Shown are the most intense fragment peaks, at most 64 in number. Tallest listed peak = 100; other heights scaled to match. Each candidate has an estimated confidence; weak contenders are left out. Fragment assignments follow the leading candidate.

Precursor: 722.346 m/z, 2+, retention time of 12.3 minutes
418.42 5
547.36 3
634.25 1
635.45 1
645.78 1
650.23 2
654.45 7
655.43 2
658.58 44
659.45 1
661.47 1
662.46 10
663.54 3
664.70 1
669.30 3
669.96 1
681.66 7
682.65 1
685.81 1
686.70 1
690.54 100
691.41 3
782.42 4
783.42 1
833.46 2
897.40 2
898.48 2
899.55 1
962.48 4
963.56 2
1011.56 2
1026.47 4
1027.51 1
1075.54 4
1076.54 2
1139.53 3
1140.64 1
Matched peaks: 418.42 [b1+], 547.36 [b2+], 662.46 [b3+], 663.54 [b3+ M+1], 782.42 [y6+], 783.42 [y6+ M+1], 1026.47 [y8+], 1027.51 [y8+ M+1]
Ranked matches:
* (+304.21)-IEDM(+15.99)M(+15.99)NQAR - fairly confident
Molecular formula: C50[13C]7H98N17[15N]O21S2
Calculated monoisotopic mass: 1442.6801 Da
Share of listed intensity explained: 13%
Precursor neutral mass: 1442.677 Da

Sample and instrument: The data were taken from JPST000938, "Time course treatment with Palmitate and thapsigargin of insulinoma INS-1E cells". The sample material stems from Rattus rattus. The peptides come from proteins digested with trypsin. Tandem mass spectra were obtained on LTQ Orbitrap Velos by means of CID fragmentation. Fragments were measured at unit resolution, so match them within 0.5 m/z.